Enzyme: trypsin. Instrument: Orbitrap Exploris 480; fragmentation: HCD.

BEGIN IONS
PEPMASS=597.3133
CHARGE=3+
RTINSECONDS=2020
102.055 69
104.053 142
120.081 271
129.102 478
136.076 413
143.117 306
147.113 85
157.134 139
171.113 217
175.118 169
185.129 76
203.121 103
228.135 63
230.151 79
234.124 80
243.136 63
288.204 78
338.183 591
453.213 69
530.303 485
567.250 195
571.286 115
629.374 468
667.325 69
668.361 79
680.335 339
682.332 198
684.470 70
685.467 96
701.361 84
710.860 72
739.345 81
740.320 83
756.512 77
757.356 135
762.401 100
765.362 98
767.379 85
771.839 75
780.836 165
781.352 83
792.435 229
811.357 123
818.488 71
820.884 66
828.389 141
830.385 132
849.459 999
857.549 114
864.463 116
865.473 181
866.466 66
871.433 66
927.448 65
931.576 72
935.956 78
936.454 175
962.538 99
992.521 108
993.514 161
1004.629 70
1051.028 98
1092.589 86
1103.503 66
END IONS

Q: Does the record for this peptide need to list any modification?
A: No, there is none to report.

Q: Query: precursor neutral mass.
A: 1788.918 Da = 3 × (m/z − 1.00728).

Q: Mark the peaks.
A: 175.118 y1 +R, 288.204 y2 +I, 530.303 y4 +NQ, 629.374 y5 +V, 792.435 y6 +Y, 849.459 y7 +G, 962.538 y8 +L, 571.286 b5, 757.356 b7 +GE, 828.389 b8 +A, 739.345 b7-H2O, 740.320 b7-NH3, 811.357 b8-NH3, 102.055 immonium E, 136.076 immonium Y

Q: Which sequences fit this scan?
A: {"TNQNLGEALGYVNQIR": "99%"}

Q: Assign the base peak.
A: The signal at m/z 849.459 corresponds to y7, namely the last 7 residues (GYVNQIR), charge 1+.